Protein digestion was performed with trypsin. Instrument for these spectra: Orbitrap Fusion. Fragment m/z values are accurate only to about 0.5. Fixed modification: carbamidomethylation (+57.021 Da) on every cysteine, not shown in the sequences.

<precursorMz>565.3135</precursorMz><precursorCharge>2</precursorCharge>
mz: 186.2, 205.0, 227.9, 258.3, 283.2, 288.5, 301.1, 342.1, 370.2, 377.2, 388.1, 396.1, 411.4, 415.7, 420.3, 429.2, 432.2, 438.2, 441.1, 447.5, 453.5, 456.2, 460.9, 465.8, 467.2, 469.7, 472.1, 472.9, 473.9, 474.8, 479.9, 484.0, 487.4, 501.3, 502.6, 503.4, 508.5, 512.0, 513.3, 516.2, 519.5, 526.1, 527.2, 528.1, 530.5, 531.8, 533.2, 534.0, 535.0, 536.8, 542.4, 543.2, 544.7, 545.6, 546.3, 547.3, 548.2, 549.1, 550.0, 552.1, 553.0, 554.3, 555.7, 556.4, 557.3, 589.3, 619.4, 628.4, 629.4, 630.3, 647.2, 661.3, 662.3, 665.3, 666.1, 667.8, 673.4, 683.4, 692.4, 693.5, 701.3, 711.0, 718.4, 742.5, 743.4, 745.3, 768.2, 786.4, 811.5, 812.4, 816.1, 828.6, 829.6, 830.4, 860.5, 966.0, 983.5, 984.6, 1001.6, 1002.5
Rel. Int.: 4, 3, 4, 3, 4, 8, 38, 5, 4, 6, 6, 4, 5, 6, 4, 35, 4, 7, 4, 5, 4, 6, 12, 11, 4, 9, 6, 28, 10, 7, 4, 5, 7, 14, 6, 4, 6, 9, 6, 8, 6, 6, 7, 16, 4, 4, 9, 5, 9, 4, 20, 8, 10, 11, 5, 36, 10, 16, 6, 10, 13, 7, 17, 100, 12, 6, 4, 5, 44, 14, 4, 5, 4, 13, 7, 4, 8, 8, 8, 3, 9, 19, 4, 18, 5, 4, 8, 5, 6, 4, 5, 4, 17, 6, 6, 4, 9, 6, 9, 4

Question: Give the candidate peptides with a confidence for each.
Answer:
#1 GGADSLSIKPGK - 99%

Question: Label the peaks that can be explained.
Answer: {"301.1": "b4 or y3", "370.2": "b5-H2O", "388.1": "b5", "429.2": "y4", "472.9": "y9++", "501.3": "b6", "542.4": "y5", "543.2": "y5 M+1", "556.4": "precursor-H2O++", "629.4": "y6", "630.3": "y6 M+1", "683.4": "b8-H2O", "701.3": "b8", "742.5": "y7", "743.4": "y7 M+1", "829.6": "y8 or b9", "983.5": "b11", "984.6": "b11 M+1"}